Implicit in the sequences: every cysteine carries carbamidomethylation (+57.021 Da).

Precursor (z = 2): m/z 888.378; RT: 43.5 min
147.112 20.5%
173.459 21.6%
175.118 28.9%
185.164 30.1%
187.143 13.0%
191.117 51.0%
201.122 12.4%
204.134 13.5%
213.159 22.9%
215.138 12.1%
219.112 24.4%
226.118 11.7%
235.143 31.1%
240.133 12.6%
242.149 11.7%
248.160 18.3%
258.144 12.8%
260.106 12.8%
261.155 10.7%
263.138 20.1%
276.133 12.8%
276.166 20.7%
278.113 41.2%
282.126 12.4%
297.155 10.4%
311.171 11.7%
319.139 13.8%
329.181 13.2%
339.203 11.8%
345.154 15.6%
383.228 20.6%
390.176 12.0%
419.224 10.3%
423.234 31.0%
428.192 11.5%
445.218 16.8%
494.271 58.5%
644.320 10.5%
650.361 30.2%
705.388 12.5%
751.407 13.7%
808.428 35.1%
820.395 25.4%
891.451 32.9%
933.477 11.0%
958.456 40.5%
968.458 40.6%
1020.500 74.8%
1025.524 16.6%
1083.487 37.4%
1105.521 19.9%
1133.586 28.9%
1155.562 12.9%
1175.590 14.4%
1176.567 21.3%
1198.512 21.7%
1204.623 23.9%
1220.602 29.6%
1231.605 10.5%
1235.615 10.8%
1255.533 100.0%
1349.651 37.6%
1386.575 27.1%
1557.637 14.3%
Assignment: AFGNMGDDCGTGVAFTR
How sure: 0.99
PTMs: only the fixed ones
Theoretical neutral mass: 1774.7403 Da
Bonds covered: 14 of 16
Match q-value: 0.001
Neutral mass: 1774.741 Da
Interpreted peaks:
y1 175.118
a2 191.117
b2 219.112
TGV-H2O internal 240.133
TGV internal 258.144
b3 276.133
y2 276.166
FGN internal 319.139
TGVA internal 329.181
b4 390.176
y3 423.234
y4 494.271
y6 650.361
y7 751.407
y8 808.428
y9 968.458
y10 1083.487
y11 1198.512
y12 1255.533
y13 1386.575
y15 1557.637

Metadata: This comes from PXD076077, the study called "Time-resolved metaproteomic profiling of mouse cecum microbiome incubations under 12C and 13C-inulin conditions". Proteolysis: trypsin. Instrument and fragmentation method: Orbitrap Fusion, HCD.